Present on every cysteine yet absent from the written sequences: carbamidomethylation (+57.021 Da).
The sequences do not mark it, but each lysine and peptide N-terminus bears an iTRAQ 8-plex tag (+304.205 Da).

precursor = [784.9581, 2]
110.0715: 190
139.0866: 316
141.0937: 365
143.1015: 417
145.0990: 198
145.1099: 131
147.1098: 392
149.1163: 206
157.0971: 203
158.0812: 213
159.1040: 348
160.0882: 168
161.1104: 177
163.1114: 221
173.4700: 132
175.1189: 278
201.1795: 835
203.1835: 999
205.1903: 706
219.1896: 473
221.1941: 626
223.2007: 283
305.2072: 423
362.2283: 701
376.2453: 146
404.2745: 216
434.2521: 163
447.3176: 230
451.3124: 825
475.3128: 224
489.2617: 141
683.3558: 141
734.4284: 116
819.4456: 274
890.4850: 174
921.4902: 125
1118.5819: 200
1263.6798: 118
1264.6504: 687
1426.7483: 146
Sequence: GITQDALDK (99%)
Modified residues: only the fixed ones | Formula: C54[13C]14H117N17[15N]2O22 | Calculated monoisotopic mass: 1567.9031 Da | Bond coverage: 5 of 8 | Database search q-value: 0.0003 | Measured neutral mass: 1567.902 Da | Residues the ladder does not order: T3-D5, L7-D8
Peak labels:
451.3124	y1
362.2283	b1
305.2072	cleaved tag
819.4456	b5
447.3176	a2
475.3128	b2
1118.5819	b8
890.4850	b6

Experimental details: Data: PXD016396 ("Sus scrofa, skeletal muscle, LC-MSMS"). The sample derives from Sus scrofa domesticus. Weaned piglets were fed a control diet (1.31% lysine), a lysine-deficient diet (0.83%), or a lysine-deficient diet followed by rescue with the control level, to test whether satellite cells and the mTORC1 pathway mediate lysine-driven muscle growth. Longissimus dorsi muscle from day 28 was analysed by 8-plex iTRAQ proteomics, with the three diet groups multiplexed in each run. The sample: run type: fraction series; strain: Duroc x Landrace x Large White crossbred; material: longissimus dorsi skeletal muscle; multiplexed diets: control (1.31% lysine), lysine deficiency (0.83% lysine), lysine rescue, pooled reference; fraction: 8. The peptides come from proteins digested with trypsin. Measured on Orbitrap Fusion (HCD).